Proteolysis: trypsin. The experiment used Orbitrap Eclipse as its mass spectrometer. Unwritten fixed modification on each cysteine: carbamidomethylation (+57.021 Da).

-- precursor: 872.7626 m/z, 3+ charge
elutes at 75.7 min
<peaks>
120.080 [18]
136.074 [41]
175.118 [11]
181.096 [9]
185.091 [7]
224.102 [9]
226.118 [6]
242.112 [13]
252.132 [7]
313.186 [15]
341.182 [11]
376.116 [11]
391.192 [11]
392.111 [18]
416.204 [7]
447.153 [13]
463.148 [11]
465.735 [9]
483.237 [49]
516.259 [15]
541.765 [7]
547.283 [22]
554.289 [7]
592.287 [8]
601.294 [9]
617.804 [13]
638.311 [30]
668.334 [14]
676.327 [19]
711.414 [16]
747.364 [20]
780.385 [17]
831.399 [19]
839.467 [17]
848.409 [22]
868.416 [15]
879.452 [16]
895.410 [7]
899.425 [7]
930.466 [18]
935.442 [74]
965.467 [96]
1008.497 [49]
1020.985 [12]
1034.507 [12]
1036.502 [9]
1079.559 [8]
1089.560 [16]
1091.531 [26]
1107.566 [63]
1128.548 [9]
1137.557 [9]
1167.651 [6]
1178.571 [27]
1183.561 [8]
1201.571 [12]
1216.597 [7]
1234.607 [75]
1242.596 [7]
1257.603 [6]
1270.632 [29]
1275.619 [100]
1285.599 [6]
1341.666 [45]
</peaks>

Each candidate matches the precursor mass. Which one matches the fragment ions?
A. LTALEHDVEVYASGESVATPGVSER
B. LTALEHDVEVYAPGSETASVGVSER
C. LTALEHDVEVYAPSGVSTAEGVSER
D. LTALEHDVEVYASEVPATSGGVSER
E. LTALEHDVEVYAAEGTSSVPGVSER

Final answer: C, LTALEHDVEVYAPSGVSTAEGVSER. Looking at matched b and y ions, we get 13 for A, 15 for B, 20 for C, 13 for D and 13 for E.

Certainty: 0.99
Marked peaks: 136.074 Imm-Y; 175.118 y1; 185.091 int. PS; 224.102 int. PSG-H2O; 242.112 int. PSG; 341.182 int. PSGV; 391.192 y3; 547.283 y5; 554.289 b10++; 638.311 y13++; 676.327 y6; 747.364 y7; 780.385 b7; 848.409 y8; 879.452 b8; 935.442 y9; 1008.497 b9; 1034.507 y10; 1089.560 b10-H2O; 1091.531 y11; 1107.566 b10; 1178.571 y12; 1201.571 y23++; 1257.603 y13-H2O; 1270.632 b11; 1275.619 y13; 1341.666 b12